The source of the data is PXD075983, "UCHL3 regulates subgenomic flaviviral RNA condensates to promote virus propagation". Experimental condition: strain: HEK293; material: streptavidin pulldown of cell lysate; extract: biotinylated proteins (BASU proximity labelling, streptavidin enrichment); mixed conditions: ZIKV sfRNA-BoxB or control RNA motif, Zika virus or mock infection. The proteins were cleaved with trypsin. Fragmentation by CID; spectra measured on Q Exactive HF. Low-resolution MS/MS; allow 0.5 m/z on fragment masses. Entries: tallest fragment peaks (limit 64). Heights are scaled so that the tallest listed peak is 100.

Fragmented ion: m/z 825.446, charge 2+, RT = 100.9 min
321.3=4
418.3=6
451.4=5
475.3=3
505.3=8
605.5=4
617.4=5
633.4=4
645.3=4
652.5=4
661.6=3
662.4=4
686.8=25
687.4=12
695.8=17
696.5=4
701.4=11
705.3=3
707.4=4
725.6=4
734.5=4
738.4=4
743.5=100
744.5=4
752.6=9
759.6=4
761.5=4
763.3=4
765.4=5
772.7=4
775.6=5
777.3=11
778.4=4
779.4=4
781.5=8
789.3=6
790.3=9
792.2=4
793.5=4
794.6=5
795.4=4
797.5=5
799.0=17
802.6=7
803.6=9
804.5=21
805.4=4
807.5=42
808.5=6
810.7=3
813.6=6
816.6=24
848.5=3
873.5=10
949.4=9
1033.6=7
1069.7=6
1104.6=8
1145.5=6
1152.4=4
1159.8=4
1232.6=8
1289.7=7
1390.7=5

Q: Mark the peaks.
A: 617.4 y6+; 777.3 y7+; 848.5 y8+; 949.4 y9+; 1145.5 y11+; 1232.6 y12+; 418.3 b1+; 505.3 b2+; 701.4 b4+; 802.6 b5+; 873.5 b6+; 1033.6 b7+; 1104.6 b8+; 1289.7 b10+; 1390.7 b11+; 816.6 precursor-H2O++; 778.4 y7+ 13C

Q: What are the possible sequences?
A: (tmtpro)-LSPVTAC(cam)AGQTLQ
Estimated confidence: confident, 99%